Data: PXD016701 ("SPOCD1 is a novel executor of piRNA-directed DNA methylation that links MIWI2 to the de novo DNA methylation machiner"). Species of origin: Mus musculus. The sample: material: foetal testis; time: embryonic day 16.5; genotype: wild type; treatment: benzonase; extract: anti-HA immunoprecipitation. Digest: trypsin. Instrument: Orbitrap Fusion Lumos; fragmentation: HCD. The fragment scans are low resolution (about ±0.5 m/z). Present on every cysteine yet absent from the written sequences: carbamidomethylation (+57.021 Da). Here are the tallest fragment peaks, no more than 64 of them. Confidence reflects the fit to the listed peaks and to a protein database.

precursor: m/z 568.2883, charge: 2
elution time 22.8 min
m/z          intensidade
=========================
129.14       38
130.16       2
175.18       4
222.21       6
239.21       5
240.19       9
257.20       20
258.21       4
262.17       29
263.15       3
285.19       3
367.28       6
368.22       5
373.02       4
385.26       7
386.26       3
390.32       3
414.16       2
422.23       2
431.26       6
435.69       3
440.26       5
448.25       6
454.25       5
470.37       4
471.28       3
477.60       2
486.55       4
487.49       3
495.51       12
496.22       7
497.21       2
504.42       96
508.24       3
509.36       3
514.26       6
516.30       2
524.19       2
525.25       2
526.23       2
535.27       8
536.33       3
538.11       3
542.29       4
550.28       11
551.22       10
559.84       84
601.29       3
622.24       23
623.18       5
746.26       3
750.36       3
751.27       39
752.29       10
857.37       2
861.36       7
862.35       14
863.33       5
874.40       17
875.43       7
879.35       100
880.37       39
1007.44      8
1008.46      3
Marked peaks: 175.18 [y1] | 239.21 [b2-H2O] | 240.19 [b2-NH3] | 257.20 [b2] | 262.17 [y2] | 385.26 [b3] | 440.26 [y8 2+] | 448.25 [y4] | 495.51 [y9-H2O 2+] | 496.22 [b4-H2O] | 504.42 [y9 2+] | 514.26 [b4] | 535.27 [y5] | 536.33 [y5 isotope] | 601.29 [b5] | 622.24 [y6] | 623.18 [y6 isotope] | 751.27 [y7] | 752.29 [y7 isotope] | 857.37 [b8-NH3] | 861.36 [y8-H2O] | 862.35 [y8-NH3] | 863.33 [y8-NH3 isotope] | 874.40 [b8] | 875.43 [b8 isotope] | 879.35 [y8] | 880.37 [y8 isotope] | 1007.44 [y9] | 1008.46 [y9 isotope]
Proposed sequence: KKQESSGESR [0.99]
Mods: none
Elemental formula: C44H78N16O19
Calculated mass: 1134.5629 Da
Matched intensity: 67%
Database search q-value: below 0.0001
Source protein: Eukaryotic translation initiation factor 3 subunit C (Eif3c, Q8R1B4)
Protein positions: 199-208
Species: Mus musculus